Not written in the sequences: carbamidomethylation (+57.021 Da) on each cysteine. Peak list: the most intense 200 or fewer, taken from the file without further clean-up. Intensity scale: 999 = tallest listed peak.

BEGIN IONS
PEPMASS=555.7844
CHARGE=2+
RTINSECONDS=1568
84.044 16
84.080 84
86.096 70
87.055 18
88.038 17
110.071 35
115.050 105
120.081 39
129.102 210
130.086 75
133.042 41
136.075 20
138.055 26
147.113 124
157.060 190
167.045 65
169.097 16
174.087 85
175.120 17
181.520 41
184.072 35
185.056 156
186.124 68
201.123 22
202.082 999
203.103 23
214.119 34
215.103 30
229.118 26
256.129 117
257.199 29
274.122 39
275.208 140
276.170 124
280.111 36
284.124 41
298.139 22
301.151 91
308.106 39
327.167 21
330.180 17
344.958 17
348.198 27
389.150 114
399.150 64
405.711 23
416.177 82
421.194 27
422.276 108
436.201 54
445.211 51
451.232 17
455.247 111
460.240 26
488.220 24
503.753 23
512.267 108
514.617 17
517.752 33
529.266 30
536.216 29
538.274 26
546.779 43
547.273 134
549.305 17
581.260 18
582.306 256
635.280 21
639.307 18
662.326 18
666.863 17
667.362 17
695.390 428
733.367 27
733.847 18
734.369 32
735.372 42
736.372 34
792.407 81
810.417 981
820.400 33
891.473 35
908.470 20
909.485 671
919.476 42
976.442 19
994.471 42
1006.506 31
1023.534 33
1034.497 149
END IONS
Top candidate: SNVDLCFKK
ID confidence: confident
PTMs: only the fixed ones
Formula: C48H79N13O15S
Calculated mass: 1109.5539 Da
Share of listed intensity explained: 80%
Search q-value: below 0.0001
Protein's organism: Toxoplasma gondii
Order taken from the database: none
Fragment annotation:
84.080  Imm-K-17
86.096  Imm-L/I
87.055  Imm-N
88.038  Imm-D
120.081  Imm-F
129.102  y1-18
130.086  y1-17
133.042  Imm-C(cam)
147.113  y1
174.087  a2
184.072  b2-18
185.056  b2-17
186.124  internal-NV-28
201.123  internal-DL-28
202.082  b2
214.119  internal-NV
215.103  internal-VD
229.118  internal-DL
257.199  y2-18
274.122  internal-LC
275.208  y2
276.170  internal-FK
280.111  internal-CF-28
284.124  b3-17
301.151  b3
308.106  internal-CF
348.198  y5^2+
389.150  internal-DLC
399.150  b4-17
405.711  y6^2+
416.177  b4
422.276  y3
436.201  internal-CFK
455.247  y7^2+
488.220  internal-VDLC
503.753  y8-17^2+
512.267  y8^2+
529.266  b5
536.216  internal-DLCF
546.779  precursor-18^2+
547.273  precursor-17^2+
582.306  y4
695.390  y5
792.407  y6-18
810.417  y6
891.473  y7-18
909.485  y7
1006.506  y8-17
1023.534  y8

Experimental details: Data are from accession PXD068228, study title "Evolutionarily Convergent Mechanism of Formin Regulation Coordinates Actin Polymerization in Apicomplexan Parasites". The sample under study is from Toxoplasma gondii ME49. Recorded for this sample: strain: ME49; extract: in-gel tryptic digest. Proteins were subjected to digestion with trypsin. Mass spectrometer used: Orbitrap Eclipse.